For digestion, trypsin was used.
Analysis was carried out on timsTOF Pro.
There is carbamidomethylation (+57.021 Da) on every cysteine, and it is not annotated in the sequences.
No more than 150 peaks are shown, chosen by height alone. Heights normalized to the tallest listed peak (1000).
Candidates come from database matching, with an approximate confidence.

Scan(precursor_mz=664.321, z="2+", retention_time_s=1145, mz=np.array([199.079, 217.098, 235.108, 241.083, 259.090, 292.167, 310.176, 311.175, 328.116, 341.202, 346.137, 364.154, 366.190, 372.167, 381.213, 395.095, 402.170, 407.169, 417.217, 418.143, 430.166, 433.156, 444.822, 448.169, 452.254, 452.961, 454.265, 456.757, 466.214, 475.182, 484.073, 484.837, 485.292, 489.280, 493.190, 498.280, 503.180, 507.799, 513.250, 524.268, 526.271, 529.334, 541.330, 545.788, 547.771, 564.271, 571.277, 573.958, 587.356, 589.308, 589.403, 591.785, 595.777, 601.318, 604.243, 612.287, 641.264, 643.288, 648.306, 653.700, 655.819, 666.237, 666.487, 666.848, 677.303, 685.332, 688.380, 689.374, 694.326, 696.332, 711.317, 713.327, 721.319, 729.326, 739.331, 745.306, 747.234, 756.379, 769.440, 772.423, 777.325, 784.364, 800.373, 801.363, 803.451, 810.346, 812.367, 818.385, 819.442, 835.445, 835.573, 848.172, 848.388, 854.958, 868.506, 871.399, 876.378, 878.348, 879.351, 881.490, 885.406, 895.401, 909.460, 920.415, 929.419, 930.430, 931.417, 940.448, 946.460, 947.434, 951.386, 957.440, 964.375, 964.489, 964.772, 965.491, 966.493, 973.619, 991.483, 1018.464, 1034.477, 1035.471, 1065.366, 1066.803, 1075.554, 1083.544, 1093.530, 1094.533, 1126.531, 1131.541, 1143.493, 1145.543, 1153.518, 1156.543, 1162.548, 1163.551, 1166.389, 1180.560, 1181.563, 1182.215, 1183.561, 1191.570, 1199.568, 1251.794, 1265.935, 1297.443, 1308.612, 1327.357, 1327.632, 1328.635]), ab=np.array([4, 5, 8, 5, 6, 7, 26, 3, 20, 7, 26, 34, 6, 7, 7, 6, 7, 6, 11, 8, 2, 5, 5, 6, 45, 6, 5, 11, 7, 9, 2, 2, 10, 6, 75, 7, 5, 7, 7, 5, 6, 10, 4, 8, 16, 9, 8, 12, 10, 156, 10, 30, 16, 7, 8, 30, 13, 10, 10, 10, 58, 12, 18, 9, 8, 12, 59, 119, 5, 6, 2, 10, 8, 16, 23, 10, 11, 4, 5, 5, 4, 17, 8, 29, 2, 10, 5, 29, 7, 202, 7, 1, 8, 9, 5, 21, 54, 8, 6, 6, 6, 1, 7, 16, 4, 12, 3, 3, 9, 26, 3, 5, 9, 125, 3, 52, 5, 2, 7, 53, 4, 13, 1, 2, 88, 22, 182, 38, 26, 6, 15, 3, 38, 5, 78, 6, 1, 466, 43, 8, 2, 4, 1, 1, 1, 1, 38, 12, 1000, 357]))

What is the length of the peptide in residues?
A total of 11 residues.

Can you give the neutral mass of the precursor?
The calculation (m/z − 1.00728) × 2 returns 1326.627 Da.

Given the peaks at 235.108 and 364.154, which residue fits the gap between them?
The separation is 129.046, consistent with glutamate (E) at residue mass 129.043.

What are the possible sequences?
FSEEFVHAAYK
How sure: 99%

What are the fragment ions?
310.176  y2
381.213  y3
452.254  y4
589.308  y5
688.380  y6
835.445  y7
964.489  y8
1093.530  y9
1180.560  y10
235.108  b2
364.154  b3
493.190  b4
739.331  b6
876.378  b7
947.434  b8
1018.464  b9
292.167  y2-H2O
1162.548  y10-H2O
217.098  b2-H2O
346.137  b3-H2O
475.182  b4-H2O
721.319  b6-H2O
929.419  b8-H2O
848.388  a7
1327.632  precursor
241.083  internal EE-H2O
259.090  internal EE
965.491  y8 iso1
966.493  y8 iso2
1094.533  y9 iso1
1163.551  y10-H2O iso1
1181.563  y10 iso1
1328.635  precursor iso1

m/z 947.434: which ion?
Identity of m/z 947.434: b8 - the first 8 residues (FSEEFVHA), charge 1+.

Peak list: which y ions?
y2, y3, y4, y5, y6, y7, y8, y9 and y10.

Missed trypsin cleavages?
None.

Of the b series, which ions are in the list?
b2, b3, b4, b6, b7, b8 and b9.